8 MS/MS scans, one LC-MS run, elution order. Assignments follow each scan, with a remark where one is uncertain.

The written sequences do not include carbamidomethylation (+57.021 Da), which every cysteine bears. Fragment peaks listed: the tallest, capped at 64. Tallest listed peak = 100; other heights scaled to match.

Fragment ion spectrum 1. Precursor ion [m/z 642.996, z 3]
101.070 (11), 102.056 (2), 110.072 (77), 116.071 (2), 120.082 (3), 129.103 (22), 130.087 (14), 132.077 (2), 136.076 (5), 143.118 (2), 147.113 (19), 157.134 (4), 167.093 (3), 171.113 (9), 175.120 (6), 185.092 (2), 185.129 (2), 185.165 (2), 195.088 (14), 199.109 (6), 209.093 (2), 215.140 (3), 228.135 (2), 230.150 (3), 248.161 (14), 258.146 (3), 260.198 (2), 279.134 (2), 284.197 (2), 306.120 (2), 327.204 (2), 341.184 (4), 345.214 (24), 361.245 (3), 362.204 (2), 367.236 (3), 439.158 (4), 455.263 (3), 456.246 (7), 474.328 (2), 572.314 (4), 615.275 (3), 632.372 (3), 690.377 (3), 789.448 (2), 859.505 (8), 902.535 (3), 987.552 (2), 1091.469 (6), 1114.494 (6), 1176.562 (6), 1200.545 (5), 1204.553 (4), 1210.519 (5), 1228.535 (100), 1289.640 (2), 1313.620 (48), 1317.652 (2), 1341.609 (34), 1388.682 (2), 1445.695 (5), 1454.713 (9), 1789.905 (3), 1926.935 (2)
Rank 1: HGEDYLREGGNIIQPTK
Est. probability: 99%
Calculated monoisotopic mass: 1925.9595 Da; Neutral mass: 1925.966 Da; Order not shown by the fragments: E3-D4, Y5-G10
Matched peaks:
101.070 → imm Q
102.056 → imm E
110.072 → imm H
116.071 → y_2-17^2
129.103 → y_1-18
130.087 → y_1-17
136.076 → imm Y
147.113 → y_1
167.093 → a_2
171.113 → int PT-28
195.088 → b_2
199.109 → int PT
228.135 → y_4-18^2
230.150 → y_2-18
248.161 → y_2
306.120 → b_3-18
327.204 → y_3-18
345.214 → y_3
439.158 → b_4
455.263 → y_4-18
456.246 → y_4-17
1114.494 → b_10
1200.545 → a_11
1210.519 → b_11-18
1228.535 → b_11
1313.620 → a_12
1341.609 → b_12
1454.713 → b_13
1789.905 → y_16

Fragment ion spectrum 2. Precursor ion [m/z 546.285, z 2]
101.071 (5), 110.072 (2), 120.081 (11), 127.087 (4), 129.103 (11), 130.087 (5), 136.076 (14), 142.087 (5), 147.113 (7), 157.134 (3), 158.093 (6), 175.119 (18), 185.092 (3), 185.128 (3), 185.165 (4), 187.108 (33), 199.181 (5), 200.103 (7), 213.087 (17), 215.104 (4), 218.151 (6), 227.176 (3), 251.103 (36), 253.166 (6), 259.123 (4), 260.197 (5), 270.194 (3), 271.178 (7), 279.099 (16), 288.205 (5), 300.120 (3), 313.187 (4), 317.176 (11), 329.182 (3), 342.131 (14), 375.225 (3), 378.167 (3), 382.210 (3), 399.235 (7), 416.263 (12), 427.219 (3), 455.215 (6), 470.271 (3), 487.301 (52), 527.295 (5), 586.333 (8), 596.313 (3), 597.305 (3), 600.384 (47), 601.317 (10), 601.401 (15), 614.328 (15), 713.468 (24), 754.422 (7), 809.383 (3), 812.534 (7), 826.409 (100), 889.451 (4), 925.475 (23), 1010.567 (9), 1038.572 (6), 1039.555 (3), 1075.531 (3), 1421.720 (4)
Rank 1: DYVLPEDIK
Est. probability: 90%
Calculated monoisotopic mass: 1090.5546 Da; Neutral mass: 1090.555 Da; Order not shown by the fragments: D1-Y2, P5-E6
Matched peaks:
129.103 → y_1-18
130.087 → y_1-17
136.076 → imm Y
147.113 → y_1
251.103 → a_2
260.197 → y_2
279.099 → b_2
375.225 → y_3
378.167 → b_3
601.317 → y_5

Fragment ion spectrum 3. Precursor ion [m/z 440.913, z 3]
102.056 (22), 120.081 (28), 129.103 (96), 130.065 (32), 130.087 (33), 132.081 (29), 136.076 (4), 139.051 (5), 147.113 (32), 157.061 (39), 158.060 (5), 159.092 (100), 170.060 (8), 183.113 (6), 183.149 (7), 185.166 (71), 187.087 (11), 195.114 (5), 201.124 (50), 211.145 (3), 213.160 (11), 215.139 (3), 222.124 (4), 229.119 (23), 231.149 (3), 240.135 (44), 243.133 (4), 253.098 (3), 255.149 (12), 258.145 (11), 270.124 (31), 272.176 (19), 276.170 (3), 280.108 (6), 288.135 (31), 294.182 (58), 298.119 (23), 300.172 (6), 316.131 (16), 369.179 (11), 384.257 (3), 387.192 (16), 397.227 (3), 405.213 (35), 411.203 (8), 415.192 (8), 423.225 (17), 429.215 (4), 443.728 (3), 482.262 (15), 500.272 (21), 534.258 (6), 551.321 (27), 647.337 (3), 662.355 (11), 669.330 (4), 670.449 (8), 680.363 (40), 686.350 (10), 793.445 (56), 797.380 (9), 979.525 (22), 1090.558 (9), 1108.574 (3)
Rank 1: IVEWLEKEFK
Est. probability: 99%
Calculated monoisotopic mass: 1319.7125 Da; Neutral mass: 1319.717 Da; Order not shown by the fragments: I1-V2
Matched peaks:
102.056 → imm E
120.081 → imm F
129.103 → y_1-18
130.087 → y_1-17
147.113 → y_1
159.092 → imm W
185.166 → a_2
201.124 → int VE-28
213.160 → b_2
215.139 → int LE-28
229.119 → int VE
240.135 → int EK-18
243.133 → int LE
258.145 → int EK
272.176 → int WL-28
276.170 → y_2-18
288.135 → int EW-28
294.182 → y_2
298.119 → int EW-18
300.172 → int WL
316.131 → int EW
397.227 → y_6^2
405.213 → y_3-18
411.203 → int EWL-18
423.225 → y_3
429.215 → int EWL
500.272 → int LEKE
534.258 → int EKEF
551.321 → y_4
662.355 → y_5-18
680.363 → y_5
793.445 → y_6
979.525 → y_7
1090.558 → y_8-18
1108.574 → y_8

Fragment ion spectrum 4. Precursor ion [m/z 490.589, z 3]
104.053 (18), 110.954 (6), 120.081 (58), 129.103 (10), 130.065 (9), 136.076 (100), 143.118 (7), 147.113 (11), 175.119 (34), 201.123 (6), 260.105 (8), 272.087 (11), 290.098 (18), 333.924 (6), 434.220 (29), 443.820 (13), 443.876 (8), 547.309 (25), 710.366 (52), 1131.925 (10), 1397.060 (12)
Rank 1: ISDSMILYLMQR
Est. probability: 90%
Calculated monoisotopic mass: 1468.7418 Da; Neutral mass: 1468.745 Da; Order not shown by the fragments: I1-S2, D3-L7, M10-Q11
Matched peaks:
104.053 → imm M
136.076 → imm Y
175.119 → y_1
201.123 → b_2
260.105 → int MQ
272.087 → int SDS-18
290.098 → int SDS
434.220 → y_3
547.309 → y_4
710.366 → y_5

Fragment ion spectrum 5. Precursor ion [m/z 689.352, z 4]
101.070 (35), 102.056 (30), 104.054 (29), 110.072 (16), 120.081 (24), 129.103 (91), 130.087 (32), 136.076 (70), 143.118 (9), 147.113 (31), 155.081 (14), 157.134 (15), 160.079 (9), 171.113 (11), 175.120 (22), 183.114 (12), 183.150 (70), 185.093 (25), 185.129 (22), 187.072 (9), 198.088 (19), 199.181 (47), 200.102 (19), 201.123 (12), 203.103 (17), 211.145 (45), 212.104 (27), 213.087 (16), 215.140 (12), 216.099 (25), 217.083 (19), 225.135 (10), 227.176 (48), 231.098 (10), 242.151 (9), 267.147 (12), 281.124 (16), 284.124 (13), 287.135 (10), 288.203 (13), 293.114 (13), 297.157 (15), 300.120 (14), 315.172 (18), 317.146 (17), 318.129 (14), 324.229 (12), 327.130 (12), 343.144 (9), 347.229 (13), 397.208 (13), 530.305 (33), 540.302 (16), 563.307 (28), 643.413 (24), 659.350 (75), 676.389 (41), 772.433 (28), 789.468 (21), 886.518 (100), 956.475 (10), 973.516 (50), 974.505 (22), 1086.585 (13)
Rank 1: TTESGLQYEVMTEGTGAIPLITDTVK
Est. probability: 90%
Calculated monoisotopic mass: 2753.3681 Da; Neutral mass: 2753.379 Da; Order not shown by the fragments: E3-I18, T22-D23, T24-V25
Matched peaks:
101.070 → imm Q
102.056 → imm E
104.054 → imm M
129.103 → y_1-18
130.087 → y_1-17
136.076 → imm Y
147.113 → y_1
185.093 → b_2-18
198.088 → int GTG-18
203.103 → b_2
216.099 → int GTG
242.151 → int GAI
287.135 → int GTGA
300.120 → int TES-18
318.129 → int TES
324.229 → int IPL
347.229 → y_3
540.302 → int PLITD
563.307 → y_5
676.389 → y_6
789.468 → y_7
886.518 → y_8
Apparently also in the isolation window: ILVSQVPGGMLSNLENQLR [z=3] - y_1 175.120, b_2 227.176, y_2 288.203, y_4 530.305, y_5 659.350, y_6 772.433, y_9 1086.585

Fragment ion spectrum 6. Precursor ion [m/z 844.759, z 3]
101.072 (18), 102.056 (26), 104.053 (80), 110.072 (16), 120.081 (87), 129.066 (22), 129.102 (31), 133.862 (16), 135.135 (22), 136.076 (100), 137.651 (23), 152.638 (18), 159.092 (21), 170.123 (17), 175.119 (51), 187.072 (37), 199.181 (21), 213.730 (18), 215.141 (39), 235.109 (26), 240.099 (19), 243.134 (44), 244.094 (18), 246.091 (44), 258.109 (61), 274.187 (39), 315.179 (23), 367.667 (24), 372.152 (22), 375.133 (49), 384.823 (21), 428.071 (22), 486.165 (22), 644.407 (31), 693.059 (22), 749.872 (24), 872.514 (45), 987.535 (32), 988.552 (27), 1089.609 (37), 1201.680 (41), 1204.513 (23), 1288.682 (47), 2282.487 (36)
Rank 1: MNEQIIEAGEESLTDEVIKEVR
Est. probability: 90%
Calculated monoisotopic mass: 2531.2425 Da; Neutral mass: 2531.255 Da; Order not shown by the fragments: M1-N2, Q4-S12, L13-T14, E16-V17, I18-E20
Matched peaks:
101.072 → imm Q
102.056 → imm E
104.053 → imm M
175.119 → y_1
240.099 → int EAG-18
246.091 → b_2
258.109 → int EAG
274.187 → y_2
372.152 → int NEQ
375.133 → b_3
486.165 → b_4-17
644.407 → y_5
872.514 → y_7
987.535 → y_8
1201.680 → y_10

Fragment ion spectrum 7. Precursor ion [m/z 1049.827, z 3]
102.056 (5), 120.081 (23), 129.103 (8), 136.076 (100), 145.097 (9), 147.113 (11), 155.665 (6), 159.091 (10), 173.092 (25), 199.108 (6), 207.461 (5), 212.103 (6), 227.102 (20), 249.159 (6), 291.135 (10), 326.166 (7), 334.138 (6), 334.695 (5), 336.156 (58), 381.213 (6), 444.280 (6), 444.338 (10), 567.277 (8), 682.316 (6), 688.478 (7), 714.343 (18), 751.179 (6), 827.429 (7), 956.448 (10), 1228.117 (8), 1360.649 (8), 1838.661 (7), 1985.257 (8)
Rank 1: TAYIPNTPKDDDMPEVFAWELFGEAYK
Est. probability: 90%
Calculated monoisotopic mass: 3146.4583 Da; Neutral mass: 3146.459 Da; Order not shown by the fragments: T1-A2, I4-V16, F17-E20, G23-E24, A25-Y26
Matched peaks:
102.056 → imm E
120.081 → imm F
129.103 → y_1-18
136.076 → imm Y
145.097 → a_2
147.113 → y_1
159.091 → imm W
173.092 → b_2
199.108 → int TP
212.103 → int PN
227.102 → int PE
334.138 → int FGE
336.156 → b_3
381.213 → y_3
567.277 → y_5
714.343 → y_6
827.429 → y_7
1360.649 → y_11

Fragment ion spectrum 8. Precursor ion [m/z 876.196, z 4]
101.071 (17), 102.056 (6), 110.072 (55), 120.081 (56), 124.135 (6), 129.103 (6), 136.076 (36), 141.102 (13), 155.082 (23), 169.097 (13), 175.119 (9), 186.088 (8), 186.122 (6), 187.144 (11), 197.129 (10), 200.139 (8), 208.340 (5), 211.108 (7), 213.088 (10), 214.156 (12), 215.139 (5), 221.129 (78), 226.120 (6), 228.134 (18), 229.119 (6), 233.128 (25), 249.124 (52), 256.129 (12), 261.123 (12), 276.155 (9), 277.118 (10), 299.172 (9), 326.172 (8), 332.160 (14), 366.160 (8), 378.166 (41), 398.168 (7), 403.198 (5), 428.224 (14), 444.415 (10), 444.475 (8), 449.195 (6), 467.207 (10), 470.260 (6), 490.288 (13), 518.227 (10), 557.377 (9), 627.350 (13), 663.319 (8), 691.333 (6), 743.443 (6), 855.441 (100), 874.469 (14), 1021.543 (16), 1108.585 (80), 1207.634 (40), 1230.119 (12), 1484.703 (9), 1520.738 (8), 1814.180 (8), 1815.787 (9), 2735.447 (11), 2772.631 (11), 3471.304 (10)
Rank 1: TFEVQLTGPAPYAADVIAHYAFNAVPMHTIEK
Est. probability: 60%
Neutral mass: 3500.755 Da
Matched peaks:
101.071 → imm Q
102.056 → imm E
110.072 → imm H
120.081 → imm F
129.103 → y_1-18
136.076 → imm Y
141.102 → int PA-28
155.082 → int GP
169.097 → int PA
186.088 → int NA
187.144 → int LT-28
197.129 → int VP
200.139 → int VQ-28
211.108 → int EV-18
215.139 → int LT
221.129 → a_2
226.120 → int GPA
228.134 → int VQ
229.119 → int EV
233.128 → int PY-28
249.124 → b_2
256.129 → int TGP
261.123 → int PY
276.155 → y_2
277.118 → int FE
332.160 → int APY
366.160 → int PMH
378.166 → b_3
403.198 → int APYA
428.224 → y_7^2
467.207 → int PMHT
470.260 → int EVQL
490.288 → y_4
518.227 → int PYAAD
627.350 → y_5
855.441 → y_7
1230.119 → b_23-18^2

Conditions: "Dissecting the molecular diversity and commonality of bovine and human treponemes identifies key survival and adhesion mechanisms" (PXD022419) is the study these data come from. Recorded for this sample: material: cell pellet. The peptides result from digestion with trypsin. Source instrument: Q Exactive.